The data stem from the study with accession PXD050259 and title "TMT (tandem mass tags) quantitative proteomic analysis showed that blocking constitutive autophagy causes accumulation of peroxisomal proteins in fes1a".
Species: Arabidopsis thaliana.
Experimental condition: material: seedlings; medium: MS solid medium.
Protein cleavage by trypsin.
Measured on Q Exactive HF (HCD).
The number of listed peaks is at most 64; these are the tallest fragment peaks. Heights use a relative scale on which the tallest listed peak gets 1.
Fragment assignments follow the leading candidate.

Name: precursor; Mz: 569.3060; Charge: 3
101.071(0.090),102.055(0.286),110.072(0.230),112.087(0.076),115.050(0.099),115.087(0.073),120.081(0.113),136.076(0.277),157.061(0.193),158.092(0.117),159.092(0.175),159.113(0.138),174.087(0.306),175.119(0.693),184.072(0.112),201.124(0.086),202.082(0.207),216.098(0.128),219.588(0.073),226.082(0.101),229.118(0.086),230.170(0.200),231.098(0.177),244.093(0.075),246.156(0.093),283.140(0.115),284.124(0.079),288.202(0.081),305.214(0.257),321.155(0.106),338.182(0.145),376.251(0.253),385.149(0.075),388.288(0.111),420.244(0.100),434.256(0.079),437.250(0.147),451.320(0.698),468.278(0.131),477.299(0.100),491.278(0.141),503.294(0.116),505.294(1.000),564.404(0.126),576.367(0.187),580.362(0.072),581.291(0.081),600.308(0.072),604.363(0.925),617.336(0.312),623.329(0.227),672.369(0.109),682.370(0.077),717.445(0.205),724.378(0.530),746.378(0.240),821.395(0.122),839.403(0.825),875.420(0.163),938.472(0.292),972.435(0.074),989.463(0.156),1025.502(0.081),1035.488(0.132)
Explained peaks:
175.119  y1+ +R
288.202  y2+ +L
503.294  y4+ +TN
617.336  y5+ +N
746.378  y6+ +E
875.420  y7+ +E
989.463  y8+ +N
376.251  b1+ +[TMTpro]-A
505.294  b2+ +E
604.363  b3+ +V
717.445  b4+ +L
158.092  y1-NH3+
600.308  y5-NH3+
972.435  y8-NH3+
477.299  a2+
576.367  a3+
102.055  E immonium
112.087  R-NH3 immonium
305.214  cleaved tag
Call: [TMTpro]-AEVLNEENTNLR
ID confidence: firm
Chemical formula: C65[13C]7H121N19[15N]2O26
Calculated mass: 1704.8967 Da
Backbone bonds with an ion: 10 of 11
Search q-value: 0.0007
Precursor neutral mass: 1704.896 Da
Residues the ladder does not order: T9-N10